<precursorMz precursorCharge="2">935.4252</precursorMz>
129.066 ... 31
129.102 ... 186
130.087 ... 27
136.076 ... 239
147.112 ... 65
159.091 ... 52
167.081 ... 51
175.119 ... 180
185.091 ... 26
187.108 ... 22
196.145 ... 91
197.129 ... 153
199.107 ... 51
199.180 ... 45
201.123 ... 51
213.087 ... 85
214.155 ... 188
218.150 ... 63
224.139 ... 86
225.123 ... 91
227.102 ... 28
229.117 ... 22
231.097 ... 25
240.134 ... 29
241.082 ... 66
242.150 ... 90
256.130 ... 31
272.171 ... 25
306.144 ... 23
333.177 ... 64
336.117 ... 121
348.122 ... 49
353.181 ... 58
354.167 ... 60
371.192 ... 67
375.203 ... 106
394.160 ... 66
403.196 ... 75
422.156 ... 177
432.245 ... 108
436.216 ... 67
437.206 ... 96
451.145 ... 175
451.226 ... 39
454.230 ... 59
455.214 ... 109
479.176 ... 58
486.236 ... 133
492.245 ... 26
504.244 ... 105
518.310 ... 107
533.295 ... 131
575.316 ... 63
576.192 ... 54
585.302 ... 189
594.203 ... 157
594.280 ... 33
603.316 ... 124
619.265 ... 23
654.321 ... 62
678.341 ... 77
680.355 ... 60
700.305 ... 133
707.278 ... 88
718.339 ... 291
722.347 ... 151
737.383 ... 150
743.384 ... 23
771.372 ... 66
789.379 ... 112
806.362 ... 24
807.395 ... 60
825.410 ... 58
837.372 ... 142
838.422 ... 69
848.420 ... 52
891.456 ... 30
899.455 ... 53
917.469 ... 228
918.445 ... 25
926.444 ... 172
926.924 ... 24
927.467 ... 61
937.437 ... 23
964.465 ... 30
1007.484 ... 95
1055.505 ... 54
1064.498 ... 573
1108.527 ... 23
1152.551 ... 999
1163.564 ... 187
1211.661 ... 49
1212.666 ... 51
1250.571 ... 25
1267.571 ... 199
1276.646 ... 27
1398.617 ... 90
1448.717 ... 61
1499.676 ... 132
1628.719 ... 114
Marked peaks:
- y11, 1064.50
- Imm-Y, 136.08
- y12, 1163.56
- y1, 175.12
- b3, 422.16
- internal DYGD, 451.15
- b5, 594.20
- y7, 722.35
- y8, 837.37
- internal DYG, 336.12
- y10^2, 504.24
- y10, 1007.48
- b6, 707.28
- y4, 436.22
- a3, 394.16
- b2-18, 241.08
- y15, 1448.72
- b4, 479.18
- b5-18, 576.19
- y6, 594.28
- y13, 1276.65
- a2, 231.10
- y9-18, 918.45
- p-17^2, 926.92
- b7, 806.36
Potential peptides:
1. [+42.0106]-TDYGDLVGAVDQGTSSSR, probability 90%
Calculated mass: 1868.8388 Da; Matched intensity: 30%; Cleavages seen: 11 of 17; Residues whose order the peaks leave open: T1-Y3, A9-V10, G13-T14
Apparently also in the isolation window: QLETMDPETFC[+57.0215]PFVR [z=2] - b2 242.15, b3 371.19, y4 518.31, y5 678.34, y6 825.41, y8 1055.51, y9 1152.55, y10 1267.57, y11 1398.62, y12 1499.68, y13 1628.72

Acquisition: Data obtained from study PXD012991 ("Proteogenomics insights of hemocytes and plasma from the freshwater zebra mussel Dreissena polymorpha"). Taxon: Dreissena polymorpha. Cleavage enzyme: trypsin. The spectra were recorded on Q Exactive.